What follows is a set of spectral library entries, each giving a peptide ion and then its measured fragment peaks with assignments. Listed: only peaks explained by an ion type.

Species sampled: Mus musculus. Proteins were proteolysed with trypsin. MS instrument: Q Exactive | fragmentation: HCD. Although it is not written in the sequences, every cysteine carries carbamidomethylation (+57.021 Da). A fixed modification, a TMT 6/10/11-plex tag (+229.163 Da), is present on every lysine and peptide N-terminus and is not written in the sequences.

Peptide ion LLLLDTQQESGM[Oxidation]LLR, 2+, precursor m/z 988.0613
- m/z=101.071; intensity=3; label=immonium Q
- m/z=102.056; intensity=3; label=immonium E
- m/z=112.087; intensity=2; label=immonium R-NH3
- m/z=158.093; intensity=4; label=y1-NH3
- m/z=175.119; intensity=17; label=y1
- m/z=230.170; intensity=100; label=intact tag
- m/z=271.177; intensity=3; label=y2-NH3
- m/z=288.203; intensity=3; label=y2
- m/z=315.260; intensity=28; label=a1
- m/z=343.254; intensity=61; label=b1
- m/z=401.287; intensity=2; label=y3
- m/z=428.344; intensity=9; label=a2
- m/z=456.339; intensity=49; label=b2
- m/z=541.346; intensity=2; label=y5-CH4SO
- m/z=541.428; intensity=4; label=a3
- m/z=569.423; intensity=32; label=b3
- m/z=628.379; intensity=11; label=y6-CH4SO
- m/z=654.513; intensity=2; label=a4
- m/z=682.507; intensity=11; label=b4
- m/z=692.381; intensity=2; label=y6
- m/z=757.419; intensity=2; label=y7-CH4SO
- m/z=797.534; intensity=24; label=b5
- m/z=885.480; intensity=2; label=y8-CH4SO
- m/z=898.587; intensity=3; label=b6
- m/z=956.060; intensity=28; label=prec-CH4SO(2+)
- m/z=1013.535; intensity=3; label=y9-CH4SO
- m/z=1026.644; intensity=4; label=b7
- m/z=1114.586; intensity=20; label=y10-CH4SO
- m/z=1154.700; intensity=2; label=b8
- m/z=1229.612; intensity=9; label=y11-CH4SO
- m/z=1283.740; intensity=2; label=b9
- m/z=1342.697; intensity=8; label=y12-CH4SO
- m/z=1455.784; intensity=6; label=y13-CH4SO
- m/z=1568.865; intensity=7; label=y14-CH4SO
Posterior probability: 0.99